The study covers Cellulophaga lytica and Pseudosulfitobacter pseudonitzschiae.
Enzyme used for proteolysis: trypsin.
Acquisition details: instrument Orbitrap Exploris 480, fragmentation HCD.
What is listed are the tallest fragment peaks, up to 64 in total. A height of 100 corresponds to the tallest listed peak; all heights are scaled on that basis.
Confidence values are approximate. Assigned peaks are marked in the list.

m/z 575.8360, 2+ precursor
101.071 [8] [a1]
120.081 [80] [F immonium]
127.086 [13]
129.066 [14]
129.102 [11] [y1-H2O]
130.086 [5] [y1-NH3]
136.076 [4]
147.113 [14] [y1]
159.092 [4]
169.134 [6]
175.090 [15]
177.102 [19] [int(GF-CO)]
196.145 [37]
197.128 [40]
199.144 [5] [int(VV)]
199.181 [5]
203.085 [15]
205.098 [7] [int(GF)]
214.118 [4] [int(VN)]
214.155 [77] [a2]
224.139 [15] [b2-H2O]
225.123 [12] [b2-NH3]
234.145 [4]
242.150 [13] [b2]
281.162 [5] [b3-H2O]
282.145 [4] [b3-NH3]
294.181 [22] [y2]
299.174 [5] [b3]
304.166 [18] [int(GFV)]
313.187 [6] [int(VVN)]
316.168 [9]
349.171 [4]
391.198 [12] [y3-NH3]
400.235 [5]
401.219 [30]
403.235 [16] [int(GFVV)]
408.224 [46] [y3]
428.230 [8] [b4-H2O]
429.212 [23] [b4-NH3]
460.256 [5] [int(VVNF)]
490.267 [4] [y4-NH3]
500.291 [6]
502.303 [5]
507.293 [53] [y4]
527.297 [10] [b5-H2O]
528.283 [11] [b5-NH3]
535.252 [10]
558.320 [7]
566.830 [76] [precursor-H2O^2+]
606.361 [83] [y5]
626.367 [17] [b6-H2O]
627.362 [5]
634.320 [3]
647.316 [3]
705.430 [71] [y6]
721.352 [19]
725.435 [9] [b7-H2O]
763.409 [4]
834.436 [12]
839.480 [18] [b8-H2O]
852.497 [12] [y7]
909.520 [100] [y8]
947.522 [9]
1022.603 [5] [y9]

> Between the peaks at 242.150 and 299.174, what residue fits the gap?
Spacing 57.024 -> glycine (G), residue mass 57.021.

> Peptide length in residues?
The peptide is 10 residues long.

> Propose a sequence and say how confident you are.
1) QIGFVVVNFK (secure)
Apparently also in the isolation window: AMLLSVWDSK [z=2] - 203.085 b2, 234.145 y2, 316.168 b3, 349.171 y3, 535.252 y4, 634.320 y5, 721.352 y6, 834.436 y7, 947.522 y8